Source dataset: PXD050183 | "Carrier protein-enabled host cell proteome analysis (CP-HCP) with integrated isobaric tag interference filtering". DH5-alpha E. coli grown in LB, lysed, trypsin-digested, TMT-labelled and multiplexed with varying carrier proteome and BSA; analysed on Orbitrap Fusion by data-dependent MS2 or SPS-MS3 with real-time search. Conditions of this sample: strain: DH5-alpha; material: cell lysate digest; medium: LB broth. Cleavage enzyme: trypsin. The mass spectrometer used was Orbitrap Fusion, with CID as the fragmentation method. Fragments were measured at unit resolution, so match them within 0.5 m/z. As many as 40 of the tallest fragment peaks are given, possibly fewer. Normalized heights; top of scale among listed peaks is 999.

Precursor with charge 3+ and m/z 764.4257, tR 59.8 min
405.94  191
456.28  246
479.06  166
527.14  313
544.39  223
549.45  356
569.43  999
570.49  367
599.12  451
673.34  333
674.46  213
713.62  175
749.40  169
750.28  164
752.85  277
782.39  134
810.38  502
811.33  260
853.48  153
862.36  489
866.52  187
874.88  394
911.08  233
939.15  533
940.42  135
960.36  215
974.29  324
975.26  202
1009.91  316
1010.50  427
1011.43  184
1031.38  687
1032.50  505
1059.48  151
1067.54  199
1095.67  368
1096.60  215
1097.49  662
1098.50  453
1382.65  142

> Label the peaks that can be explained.
544.39 y5, 673.34 y6, 810.38 y7, 405.94 y7++, 1010.50 y9, 1097.49 y10, 549.45 y10++, 599.12 y11++, 713.62 y13++, 862.36 y16++, 456.28 b2, 569.43 b3, 866.52 b6, 1095.67 b8, 874.88 b14++, 974.29 b16++, 1059.48 b18++, 749.40 b5-H2O, 570.49 b3 isotope, 811.33 y7 isotope, 1011.43 y9 isotope, 1096.60 b8 isotope, 1098.50 y10 isotope

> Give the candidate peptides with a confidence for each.
(tmt)-ILIPTVNDVSAEHEQALGR
Reliability: firm